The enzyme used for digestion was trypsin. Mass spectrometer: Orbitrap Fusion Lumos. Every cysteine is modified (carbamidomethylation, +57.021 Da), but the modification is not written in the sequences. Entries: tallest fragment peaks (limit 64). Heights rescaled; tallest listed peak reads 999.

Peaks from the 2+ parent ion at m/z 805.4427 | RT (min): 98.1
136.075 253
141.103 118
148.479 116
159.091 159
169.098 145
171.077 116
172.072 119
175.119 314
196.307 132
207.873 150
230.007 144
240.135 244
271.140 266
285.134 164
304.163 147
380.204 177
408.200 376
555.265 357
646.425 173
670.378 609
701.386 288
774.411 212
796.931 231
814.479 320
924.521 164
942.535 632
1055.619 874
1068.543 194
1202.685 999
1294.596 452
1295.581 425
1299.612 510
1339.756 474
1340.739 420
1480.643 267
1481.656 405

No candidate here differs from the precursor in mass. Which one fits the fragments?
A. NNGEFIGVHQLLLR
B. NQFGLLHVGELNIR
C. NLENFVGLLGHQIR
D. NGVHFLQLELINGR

The peptide is NGVHFLQLELINGR (D).

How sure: very strong
Ion assignments: 175.119 [y1]; 814.479 [y7]; 942.535 [y8]; 1055.619 [y9]; 1202.685 [y10]; 1339.756 [y11]; 670.378 [y11(2+)]; 172.072 [b2]; 271.140 [b3]; 408.200 [b4]; 555.265 [b5]; 924.521 [y8-18]; 380.204 [a4]; 796.931 [prec-17(2+)]; 285.134 [internal HF]